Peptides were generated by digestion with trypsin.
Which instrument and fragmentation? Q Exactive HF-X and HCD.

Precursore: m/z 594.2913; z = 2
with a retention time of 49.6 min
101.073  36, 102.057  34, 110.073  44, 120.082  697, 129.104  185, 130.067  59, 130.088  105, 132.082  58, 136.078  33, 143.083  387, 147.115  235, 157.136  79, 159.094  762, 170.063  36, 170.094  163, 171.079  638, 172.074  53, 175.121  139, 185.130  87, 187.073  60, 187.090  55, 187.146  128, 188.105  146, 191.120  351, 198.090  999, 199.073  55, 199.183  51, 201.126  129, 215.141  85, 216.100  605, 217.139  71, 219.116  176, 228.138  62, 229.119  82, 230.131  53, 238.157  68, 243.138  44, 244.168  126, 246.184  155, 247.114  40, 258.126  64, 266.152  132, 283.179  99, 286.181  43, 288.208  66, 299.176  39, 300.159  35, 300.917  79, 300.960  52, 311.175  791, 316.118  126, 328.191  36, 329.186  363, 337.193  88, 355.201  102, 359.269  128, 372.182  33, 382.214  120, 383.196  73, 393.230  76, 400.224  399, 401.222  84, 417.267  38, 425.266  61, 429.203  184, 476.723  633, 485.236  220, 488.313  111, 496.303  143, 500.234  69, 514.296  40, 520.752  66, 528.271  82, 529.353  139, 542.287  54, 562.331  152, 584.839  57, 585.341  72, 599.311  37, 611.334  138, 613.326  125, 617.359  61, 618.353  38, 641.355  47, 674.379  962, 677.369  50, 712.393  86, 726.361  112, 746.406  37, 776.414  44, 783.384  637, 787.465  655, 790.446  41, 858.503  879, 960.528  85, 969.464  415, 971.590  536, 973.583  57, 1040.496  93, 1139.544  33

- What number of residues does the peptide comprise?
  It contains 10 residues.

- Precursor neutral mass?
  In daltons, 1186.568, from (m/z − 1.00728) × 2.

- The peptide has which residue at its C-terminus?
  R, arginine.

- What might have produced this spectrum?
  1. FAWGDDAHLR (99%)

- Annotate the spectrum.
  110.073  imm. H
120.082  imm. F
159.094  imm. W
175.121  y1
191.120  a2
219.116  b2
288.208  y2
425.266  y3
476.723  y8-17(2+)
485.236  y8(2+)
496.303  y4
520.752  y9(2+)
611.334  y5
726.361  y6
783.384  y7
969.464  y8
1040.496  y9

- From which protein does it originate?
  UDP-N-acetylmuramate--L-alanine ligase (murC, A0AB35FX67, Leuconostoc gelidum), residues 204 to 213; number of other genes with the same peptide: 1.

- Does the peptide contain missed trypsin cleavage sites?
  No missed cleavages.